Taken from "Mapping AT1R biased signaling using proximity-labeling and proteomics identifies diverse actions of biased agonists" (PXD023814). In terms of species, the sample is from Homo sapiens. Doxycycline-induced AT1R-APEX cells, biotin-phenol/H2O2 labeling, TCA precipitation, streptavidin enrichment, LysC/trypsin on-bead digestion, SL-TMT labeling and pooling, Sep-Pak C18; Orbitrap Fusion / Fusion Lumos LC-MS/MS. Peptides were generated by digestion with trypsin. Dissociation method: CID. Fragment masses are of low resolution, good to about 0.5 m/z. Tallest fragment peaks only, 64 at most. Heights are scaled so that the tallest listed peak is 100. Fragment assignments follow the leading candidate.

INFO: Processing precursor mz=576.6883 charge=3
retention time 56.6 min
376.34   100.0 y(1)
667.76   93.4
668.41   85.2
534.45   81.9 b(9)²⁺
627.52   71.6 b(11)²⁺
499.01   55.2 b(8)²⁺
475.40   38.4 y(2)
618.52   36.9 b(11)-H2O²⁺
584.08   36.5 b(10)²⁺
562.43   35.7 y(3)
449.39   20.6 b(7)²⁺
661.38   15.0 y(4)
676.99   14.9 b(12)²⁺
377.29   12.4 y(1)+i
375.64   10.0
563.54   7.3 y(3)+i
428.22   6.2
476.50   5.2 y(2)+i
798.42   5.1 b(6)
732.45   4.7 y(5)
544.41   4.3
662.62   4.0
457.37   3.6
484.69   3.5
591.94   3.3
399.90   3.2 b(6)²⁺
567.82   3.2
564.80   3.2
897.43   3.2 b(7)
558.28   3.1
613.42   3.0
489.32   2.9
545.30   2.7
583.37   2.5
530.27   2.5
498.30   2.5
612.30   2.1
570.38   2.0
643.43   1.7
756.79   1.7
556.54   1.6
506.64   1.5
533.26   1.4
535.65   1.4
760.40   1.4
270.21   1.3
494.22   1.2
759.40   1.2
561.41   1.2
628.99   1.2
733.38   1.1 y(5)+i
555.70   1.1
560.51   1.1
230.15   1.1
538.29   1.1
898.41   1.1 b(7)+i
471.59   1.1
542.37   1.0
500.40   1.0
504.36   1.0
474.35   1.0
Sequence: [+229.1629]-SPMPGVVVAVSVK[+229.1629]
Reliability: very strong, 99%
Mods: a TMT 6/10/11-plex tag on the N-terminus and a TMT 6/10/11-plex tag on K13
Molecular formula: C73[13C]8H140N16[15N]2O20S
Calculated mass: 1727.0421 Da
Error: +0.6 ppm
Share of listed intensity explained: 67%
Bond coverage: 7 of 12
Protein match: Propionyl-CoA carboxylase alpha chain, mitochondrial (PCCA, P05165)
Taxon: Homo sapiens
Stretches of unproven order: S1-V6